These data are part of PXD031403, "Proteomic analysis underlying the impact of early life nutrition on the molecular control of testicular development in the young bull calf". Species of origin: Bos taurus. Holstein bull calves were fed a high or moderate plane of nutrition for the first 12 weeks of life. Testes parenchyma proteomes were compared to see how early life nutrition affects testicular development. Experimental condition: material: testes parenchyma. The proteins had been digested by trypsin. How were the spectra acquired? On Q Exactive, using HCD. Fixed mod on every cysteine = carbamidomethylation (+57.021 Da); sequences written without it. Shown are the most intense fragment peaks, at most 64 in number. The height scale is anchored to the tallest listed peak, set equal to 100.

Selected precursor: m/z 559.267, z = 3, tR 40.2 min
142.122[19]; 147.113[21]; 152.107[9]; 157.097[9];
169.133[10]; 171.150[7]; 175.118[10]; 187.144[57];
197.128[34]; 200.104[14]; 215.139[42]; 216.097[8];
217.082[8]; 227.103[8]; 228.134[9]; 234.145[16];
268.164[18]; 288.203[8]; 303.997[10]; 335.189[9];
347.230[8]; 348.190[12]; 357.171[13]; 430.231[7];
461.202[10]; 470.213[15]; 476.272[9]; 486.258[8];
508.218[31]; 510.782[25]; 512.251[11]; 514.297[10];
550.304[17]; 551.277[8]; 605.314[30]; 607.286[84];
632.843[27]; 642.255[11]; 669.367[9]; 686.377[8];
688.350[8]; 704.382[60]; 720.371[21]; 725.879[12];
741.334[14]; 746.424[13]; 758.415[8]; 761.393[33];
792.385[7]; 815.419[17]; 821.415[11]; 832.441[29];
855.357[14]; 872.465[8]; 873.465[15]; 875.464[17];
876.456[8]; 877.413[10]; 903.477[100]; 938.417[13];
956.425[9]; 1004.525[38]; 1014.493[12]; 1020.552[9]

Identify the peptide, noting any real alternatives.
FNAHGDVNTIVCNSK - 99%

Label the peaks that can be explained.
607.286	y(5)
508.218	y(4)
147.113	y(1)
720.371	y(6)
234.145	y(2)
470.213	b(4)
741.334	b(7)
938.417	b(9)-H2O
348.190	y(3)
642.255	b(6)
821.415	y(7)
956.425	b(9)

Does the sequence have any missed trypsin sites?
No missed sites.

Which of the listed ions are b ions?
b4, b6, b7 and b9.

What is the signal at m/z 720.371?
Identity of m/z 720.371: y(6) - the last 6 residues (IVCNSK), charge 1+.